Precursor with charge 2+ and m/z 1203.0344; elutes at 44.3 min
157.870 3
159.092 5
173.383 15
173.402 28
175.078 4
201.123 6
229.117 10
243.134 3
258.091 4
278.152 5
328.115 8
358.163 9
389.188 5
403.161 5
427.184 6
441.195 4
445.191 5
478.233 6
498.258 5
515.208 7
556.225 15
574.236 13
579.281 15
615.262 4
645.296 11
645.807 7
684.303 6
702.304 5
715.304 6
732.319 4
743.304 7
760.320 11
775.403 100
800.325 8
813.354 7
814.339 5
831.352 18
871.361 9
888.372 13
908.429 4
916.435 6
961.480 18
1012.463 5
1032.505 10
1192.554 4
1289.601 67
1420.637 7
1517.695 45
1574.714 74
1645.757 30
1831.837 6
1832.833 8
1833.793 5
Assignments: 278.152 (y2 +MK), 478.233 (y4 +AE), 579.281 (y5 +T), 775.403 (y7 +PV), 961.480 (y8 +W), 1032.505 (y9 +A), 1192.554 (y10 +C(cam)), 1289.601 (y11 +P), 645.296 (y11^2+), 1420.637 (y12 +M), 1517.695 (y13 +P), 1574.714 (y14 +G), 1645.757 (y15 +A), 1831.837 (y16 +W), 229.117 (b2 +DL), 358.163 (b3 +E), 445.191 (b4 +S), 574.236 (b5 +E), 760.320 (b6 +W), 831.352 (b7 +A), 888.372 (b8 +G), 389.188 (y3-H2O), 702.304 (y12-NH3^2+), 427.184 (b4-H2O), 556.225 (b5-H2O), 201.123 (a2), 732.319 (a6), 243.134 (internal-LE), 258.091 (internal-PC(cam)), 403.161 (internal-SEW), 498.258 (internal-PVTAE), 515.208 (internal-PC(cam)AW), 743.304 (internal-PMPC(cam)AW), 159.092 (imm. W), 1832.833 (y16 iso1)
Best match: DLESEWAGPMPC(cam)AWPVTAEMK - secure
Precursor error: +0.2 ppm | Cleavages seen: 16 of 20 | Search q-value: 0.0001 | From protein: Carbon monoxide dehydrogenase large chain (cutL1, A0A0D8FW69) | Position in protein: 78-98 | Organism: Ferrimicrobium acidiphilum | Neutral mass: 2404.054 Da | Residues whose order the peaks leave open: D1-L2, P15-V16, A18-E19, M20-K21

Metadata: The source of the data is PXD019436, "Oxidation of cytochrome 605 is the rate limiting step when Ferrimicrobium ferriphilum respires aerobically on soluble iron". Biological source: Ferrimicrobium acidiphilum DSM 19497. Conditions of this sample: run type: fraction series; strain: DSM 19497; material: cells; fraction: basic reverse phase fraction 11. Enzyme used for proteolysis: trypsin. Spectra from Orbitrap Fusion, fragmentation method HCD.